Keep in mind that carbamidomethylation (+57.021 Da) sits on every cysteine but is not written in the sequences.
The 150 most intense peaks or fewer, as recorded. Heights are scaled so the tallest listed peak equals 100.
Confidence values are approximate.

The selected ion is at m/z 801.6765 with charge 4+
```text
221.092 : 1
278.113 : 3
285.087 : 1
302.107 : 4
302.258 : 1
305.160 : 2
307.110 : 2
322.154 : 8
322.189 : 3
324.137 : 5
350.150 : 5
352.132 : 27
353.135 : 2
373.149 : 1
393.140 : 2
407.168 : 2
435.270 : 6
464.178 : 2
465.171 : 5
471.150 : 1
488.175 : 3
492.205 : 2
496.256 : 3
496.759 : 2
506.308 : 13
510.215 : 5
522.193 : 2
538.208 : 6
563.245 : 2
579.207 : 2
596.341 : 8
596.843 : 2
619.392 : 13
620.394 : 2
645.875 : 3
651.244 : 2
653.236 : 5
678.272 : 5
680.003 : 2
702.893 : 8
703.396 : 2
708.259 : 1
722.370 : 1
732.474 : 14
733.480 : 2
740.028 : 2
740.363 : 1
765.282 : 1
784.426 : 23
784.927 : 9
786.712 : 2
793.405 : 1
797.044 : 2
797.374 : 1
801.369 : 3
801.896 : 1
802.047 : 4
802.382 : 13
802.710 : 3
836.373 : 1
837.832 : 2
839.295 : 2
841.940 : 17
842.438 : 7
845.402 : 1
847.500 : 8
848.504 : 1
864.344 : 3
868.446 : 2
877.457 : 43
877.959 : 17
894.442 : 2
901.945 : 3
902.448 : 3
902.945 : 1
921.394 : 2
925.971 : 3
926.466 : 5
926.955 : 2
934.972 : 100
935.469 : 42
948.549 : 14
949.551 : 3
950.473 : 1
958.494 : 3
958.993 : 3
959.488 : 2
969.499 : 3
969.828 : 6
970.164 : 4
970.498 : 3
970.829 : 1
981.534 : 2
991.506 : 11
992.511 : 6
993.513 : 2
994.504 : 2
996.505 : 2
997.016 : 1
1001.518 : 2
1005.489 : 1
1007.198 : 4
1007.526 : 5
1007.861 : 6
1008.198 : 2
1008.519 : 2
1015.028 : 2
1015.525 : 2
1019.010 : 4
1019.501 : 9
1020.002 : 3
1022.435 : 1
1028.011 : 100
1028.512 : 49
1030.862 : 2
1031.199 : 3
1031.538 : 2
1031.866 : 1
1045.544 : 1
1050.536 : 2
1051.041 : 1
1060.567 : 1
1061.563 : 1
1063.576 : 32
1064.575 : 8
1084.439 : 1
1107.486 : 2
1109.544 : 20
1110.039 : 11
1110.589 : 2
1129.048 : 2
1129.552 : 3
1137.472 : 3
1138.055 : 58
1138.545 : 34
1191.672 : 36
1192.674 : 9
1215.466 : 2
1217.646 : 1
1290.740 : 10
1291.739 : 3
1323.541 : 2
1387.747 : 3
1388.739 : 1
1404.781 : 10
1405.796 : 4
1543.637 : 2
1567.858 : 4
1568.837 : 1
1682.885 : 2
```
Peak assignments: y9++ (496.256) | y9++ isotope (496.759) | y6 (722.370) | y7 (793.405) | y8 (894.442) | y26+++ (950.473) | y27+++ (969.499) | y27+++ isotope (969.828) | y27+++ 2nd isotope (970.164) | y27+++ 3rd isotope (970.498) | y9 (991.506) | y9 isotope (992.511) | y9 2nd isotope (993.513) | y18++ (996.505) | y28+++ (1007.198) | y28+++ isotope (1007.526) | y28+++ 2nd isotope (1007.861) | y28+++ 3rd isotope (1008.198) | y29+++ (1030.862) | y29+++ isotope (1031.199) | y29+++ 2nd isotope (1031.538) | y29+++ 3rd isotope (1031.866) | b20++ (1050.536) | b20++ isotope (1051.041) | y19++ (1060.567)
First choice: IALGGTEEDVVKGGRDLFELLPTAFEGIEK (fairly high, 90%)
Formula: C144H231N35O47 | Calculated monoisotopic mass: 3202.6762 Da | Protein: Acetohydroxy-acid reductoisomerase (Esi_0021_0135, D7FQZ4) | Measured neutral mass: 3202.677 Da

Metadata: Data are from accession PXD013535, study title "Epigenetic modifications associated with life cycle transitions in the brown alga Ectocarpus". The analysed material came from Ectocarpus siliculosus. Experimental condition: strain: Ec32; material: histones from isolated nuclei; extract: acid-extracted histones, SDS-PAGE gel band, protease digest. The sample was digested using trypsin. Which instrument and fragmentation? Q Exactive HF-X and HCD.